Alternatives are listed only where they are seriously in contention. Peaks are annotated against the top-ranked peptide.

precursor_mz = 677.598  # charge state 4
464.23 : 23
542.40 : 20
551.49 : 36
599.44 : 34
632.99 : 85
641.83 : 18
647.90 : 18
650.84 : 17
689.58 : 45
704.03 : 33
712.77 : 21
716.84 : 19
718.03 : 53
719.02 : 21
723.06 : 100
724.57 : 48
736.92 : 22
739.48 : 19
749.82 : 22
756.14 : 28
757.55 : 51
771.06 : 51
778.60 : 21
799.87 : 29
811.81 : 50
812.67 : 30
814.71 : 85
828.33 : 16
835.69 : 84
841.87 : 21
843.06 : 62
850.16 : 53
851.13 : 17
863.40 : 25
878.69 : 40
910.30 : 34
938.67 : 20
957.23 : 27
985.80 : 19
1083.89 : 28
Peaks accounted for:
828.33: y6
551.49: y9^2+ +TGD
632.99: y10^2+ +Y
689.58: y11^2+ +L
771.06: y12^2+ +Y
814.71: y13^2+ +S
850.16: y14^2+ +A
985.80: y16^2+ +D(+57.02)V
1083.89: y18^2+ +PV
542.40: b5
910.30: b8 +PVD(+57.02)
Possible sequences:
  LAEEVPVD(+57.02)VASYLYTGDFHQLKR (very low)
  (+57.02)-LAEEVPVDVASYLYTGDFHQLKR (very low)
  LAE(+57.02)EVPVDVASYLYTGDFHQLKR (very low)
  LAEE(+57.02)VPVDVASYLYTGDFHQLKR (very low)

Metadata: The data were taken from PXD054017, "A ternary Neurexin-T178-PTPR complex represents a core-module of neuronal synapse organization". Organisms in this study: Mus musculus and Rattus norvegicus. Experimental condition: material: brain membrane fraction; treatment: affinity purification with anti-GBRG2; method: Orbitrap Elite, CID top10. Digestion: trypsin. MS/MS fragmentation: CID. MS2 resolution: low (0.5 m/z tolerance).